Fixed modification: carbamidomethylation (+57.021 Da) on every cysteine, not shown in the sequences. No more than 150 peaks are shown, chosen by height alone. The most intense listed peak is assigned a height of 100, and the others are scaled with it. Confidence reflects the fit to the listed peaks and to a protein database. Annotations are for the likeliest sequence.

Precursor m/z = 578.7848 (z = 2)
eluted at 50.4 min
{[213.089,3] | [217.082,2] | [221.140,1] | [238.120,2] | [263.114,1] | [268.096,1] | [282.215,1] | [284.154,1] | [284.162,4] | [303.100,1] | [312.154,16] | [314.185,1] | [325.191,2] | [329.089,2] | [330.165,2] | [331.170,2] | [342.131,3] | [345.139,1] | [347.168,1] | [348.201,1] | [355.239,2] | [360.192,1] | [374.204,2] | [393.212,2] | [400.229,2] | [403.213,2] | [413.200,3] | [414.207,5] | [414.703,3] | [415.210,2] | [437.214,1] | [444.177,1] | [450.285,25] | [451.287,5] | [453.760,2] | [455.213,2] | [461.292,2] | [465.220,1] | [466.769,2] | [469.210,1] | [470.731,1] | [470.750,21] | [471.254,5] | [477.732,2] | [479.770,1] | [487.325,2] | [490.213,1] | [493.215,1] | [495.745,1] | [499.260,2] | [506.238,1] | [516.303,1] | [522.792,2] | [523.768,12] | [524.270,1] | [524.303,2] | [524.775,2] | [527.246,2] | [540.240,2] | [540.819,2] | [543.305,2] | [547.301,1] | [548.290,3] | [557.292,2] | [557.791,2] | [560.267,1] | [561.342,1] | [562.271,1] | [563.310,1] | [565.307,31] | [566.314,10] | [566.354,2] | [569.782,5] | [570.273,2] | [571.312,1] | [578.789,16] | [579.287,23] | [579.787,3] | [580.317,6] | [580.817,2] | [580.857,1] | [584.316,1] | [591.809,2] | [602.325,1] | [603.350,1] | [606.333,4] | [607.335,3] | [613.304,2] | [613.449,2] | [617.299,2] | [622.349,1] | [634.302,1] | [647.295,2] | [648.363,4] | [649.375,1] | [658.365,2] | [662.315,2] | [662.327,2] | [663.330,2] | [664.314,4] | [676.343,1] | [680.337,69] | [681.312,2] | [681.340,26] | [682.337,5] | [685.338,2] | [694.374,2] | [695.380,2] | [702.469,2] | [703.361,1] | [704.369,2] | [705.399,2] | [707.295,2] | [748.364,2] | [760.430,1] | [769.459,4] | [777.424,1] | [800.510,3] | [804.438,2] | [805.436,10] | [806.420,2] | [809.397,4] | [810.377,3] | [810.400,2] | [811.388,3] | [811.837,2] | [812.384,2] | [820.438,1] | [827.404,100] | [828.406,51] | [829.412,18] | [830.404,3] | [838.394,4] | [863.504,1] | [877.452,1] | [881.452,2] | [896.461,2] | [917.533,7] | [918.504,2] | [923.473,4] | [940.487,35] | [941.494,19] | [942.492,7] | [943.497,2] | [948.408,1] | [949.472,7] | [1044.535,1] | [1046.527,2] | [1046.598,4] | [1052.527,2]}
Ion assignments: 450.285 -> y3 +FKR, 565.307 -> y4 +D, 680.337 -> y5 +D, 827.404 -> y6 +F, 414.207 -> y6²⁺, 940.487 -> y7 +L, 470.750 -> y7²⁺, 217.082 -> b2 +DT, 330.165 -> b3 +L, 707.295 -> b6 +FDD, 547.301 -> y4-H2O, 548.290 -> y4-NH3, 662.327 -> y5-H2O, 809.397 -> y6-H2O, 810.377 -> y6-NH3, 923.473 -> y7-NH3, 312.154 -> b3-H2O, 569.782 -> parent-H2O²⁺, 570.273 -> parent-NH3²⁺, 578.789 -> parent²⁺, 451.287 -> y3 isotope, 471.254 -> y7²⁺ isotope, 566.314 -> y4 isotope, 681.340 -> y5 isotope, 682.337 -> y5 2nd isotope, 810.400 -> y6-H2O isotope, 828.406 -> y6 isotope, 829.412 -> y6 2nd isotope, 941.494 -> y7 isotope, 942.492 -> y7 2nd isotope, 943.497 -> y7 3rd isotope
Best candidate: DTLFDDFKR [confident, 99%]
Calculated monoisotopic mass: 1155.5560 Da | Precursor mass error: -0.9 ppm | Observed mass: 1155.555 Da | Residues whose order the peaks leave open: D1-T2, F7-R9

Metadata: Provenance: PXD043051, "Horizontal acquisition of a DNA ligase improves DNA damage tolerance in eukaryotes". The origin of the sample is Adineta vaga. Recorded for this sample: material: whole animal soluble protein extract. Digestion enzyme: trypsin. What were the spectra measured on? timsTOF Pro.